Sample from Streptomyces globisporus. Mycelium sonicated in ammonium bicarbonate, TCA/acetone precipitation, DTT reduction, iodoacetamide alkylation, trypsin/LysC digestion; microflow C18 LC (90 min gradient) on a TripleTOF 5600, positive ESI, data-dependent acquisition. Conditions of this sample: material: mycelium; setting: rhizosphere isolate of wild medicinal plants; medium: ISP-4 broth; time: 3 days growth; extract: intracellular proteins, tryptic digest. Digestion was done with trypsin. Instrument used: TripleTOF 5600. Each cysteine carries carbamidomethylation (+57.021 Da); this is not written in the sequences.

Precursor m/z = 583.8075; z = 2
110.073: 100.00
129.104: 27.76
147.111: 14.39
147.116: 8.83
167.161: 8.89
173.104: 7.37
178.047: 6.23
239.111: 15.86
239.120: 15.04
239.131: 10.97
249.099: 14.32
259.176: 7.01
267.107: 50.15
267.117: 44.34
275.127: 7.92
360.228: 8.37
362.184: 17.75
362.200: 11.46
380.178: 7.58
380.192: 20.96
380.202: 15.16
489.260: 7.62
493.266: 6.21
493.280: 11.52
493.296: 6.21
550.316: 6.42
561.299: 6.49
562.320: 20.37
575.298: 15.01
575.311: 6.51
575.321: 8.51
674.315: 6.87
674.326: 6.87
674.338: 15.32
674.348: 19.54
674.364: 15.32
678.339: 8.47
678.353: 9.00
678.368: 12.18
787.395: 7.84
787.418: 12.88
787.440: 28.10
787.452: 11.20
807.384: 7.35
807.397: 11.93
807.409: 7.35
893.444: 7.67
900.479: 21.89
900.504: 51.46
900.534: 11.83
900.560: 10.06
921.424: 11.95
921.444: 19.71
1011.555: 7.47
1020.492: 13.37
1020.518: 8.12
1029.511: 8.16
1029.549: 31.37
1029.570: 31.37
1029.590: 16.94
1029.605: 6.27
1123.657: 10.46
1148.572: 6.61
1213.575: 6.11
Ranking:
- HELLGQENVK (confident, 99%)
Modified residues: none
Specificity: one end was not made by the enzyme
Order taken from the database: G5-Q6
Annotated peaks: [(110.073, "imm(H)"), (147.111, "y1"), (239.111, "a2"), (249.099, "b2-H2O"), (267.107, "b2"), (360.228, "y3"), (362.184, "b3-H2O"), (380.192, "b3"), (489.260, "y4"), (493.280, "b4"), (575.298, "prec-NH3²⁺"), (674.348, "y6"), (678.353, "b6"), (787.440, "y7"), (807.397, "b7"), (893.444, "a8"), (900.504, "y8"), (921.444, "b8"), (1011.555, "y9-H2O"), (1020.518, "b9"), (1029.549, "y9")]